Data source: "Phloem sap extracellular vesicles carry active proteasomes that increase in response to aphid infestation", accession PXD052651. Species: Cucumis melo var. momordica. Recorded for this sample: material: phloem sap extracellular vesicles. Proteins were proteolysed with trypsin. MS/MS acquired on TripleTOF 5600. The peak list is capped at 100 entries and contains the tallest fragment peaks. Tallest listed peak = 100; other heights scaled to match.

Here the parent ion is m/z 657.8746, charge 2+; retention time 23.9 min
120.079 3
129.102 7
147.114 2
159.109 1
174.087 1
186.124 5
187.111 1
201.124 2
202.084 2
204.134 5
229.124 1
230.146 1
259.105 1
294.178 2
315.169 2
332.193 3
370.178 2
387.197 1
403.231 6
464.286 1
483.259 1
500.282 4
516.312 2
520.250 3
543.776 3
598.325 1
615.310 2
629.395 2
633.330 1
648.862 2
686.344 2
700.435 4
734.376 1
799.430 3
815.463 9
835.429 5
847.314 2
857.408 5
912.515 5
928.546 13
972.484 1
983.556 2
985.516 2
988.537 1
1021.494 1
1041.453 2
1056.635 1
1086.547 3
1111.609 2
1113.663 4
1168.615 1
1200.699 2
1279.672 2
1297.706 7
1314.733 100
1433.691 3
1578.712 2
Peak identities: 147.11 is y(1) +K; 204.13 is y(2) +G; 332.19 is y(3) +Q; 403.23 is y(4) +A; 516.31 is y(5) +I; 629.40 is y(6) +L; 700.44 is y(7) +A; 815.46 is y(8) +D; 928.55 is y(9) +L; 1056.64 is y(10) +K; 1113.66 is y(11) +G; 1200.70 is y(12) +S; 202.08 is b(2) +NS; 259.11 is b(3) +G; 387.20 is b(4) +K; 500.28 is b(5) +L; 615.31 is b(6) +D; 686.34 is b(7) +A; 799.43 is b(8) +L; 912.52 is b(9) +I; 983.56 is b(10) +A; 1111.61 is b(11) +Q; 1168.62 is b(12) +G; 129.10 is y(1)-H2O; 186.12 is y(2)-H2O; 187.11 is y(2)-NH3; 315.17 is y(3)-NH3; 370.18 is b(4)-NH3; 483.26 is b(5)-NH3; 174.09 is a(2); 648.86 is precursor-H2O 2+; 1314.73 is precursor
Sequence: NSGKLDALIAQGK - secure, 99%
Elemental formula: C56H99N17O19
Calculated mass: 1313.7303 Da
Precursor mass error: +3.3 ppm
Cleavages seen: 12 of 12
From protein: UTP--glucose-1-phosphate uridylyltransferase (E5676_scaffold451G001650, A0A5D3BPF1)
Location: 208-220
Residues whose order the peaks leave open: none